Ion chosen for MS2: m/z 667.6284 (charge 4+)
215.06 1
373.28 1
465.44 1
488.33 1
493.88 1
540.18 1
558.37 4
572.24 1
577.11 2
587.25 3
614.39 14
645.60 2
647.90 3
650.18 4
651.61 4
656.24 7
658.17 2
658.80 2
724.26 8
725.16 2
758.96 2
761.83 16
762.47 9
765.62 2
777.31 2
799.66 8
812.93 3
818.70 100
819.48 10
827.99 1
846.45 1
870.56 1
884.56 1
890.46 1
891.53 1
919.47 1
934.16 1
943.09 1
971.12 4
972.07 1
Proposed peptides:
* TIGILTKPDLVDKGTEDK(+57.02)VVDVVR, tentative, 40%
* TIGILTKPDLVDKGTED(+57.02)KVVDVVR, doubtful, 10%
* TIGILTKPDLVDK(+57.02)GTEDKVVDVVR, doubtful, 10%
* TIGILTKPDLVDKGTE(+57.02)DKVVDVVR, doubtful, 5%
The fragments leave the site open.
Fragment assignments (first sequence): 818.70 (y22+++); 761.83 (y20+++); 724.26 (y19+++); 558.37 (y9++); 971.12 (y17++); 587.25 (y5+); 647.90 (y17+++)

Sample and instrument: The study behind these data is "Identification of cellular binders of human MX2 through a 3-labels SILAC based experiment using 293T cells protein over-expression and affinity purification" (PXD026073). The sample under study is from Homo sapiens. Experimental condition: strain: 293T; material: cell lysate; extract: streptavidin affinity purification. Proteolysis: trypsin. Instrument: LTQ Orbitrap Velos. Low-resolution MS/MS; allow 0.5 m/z on fragment masses.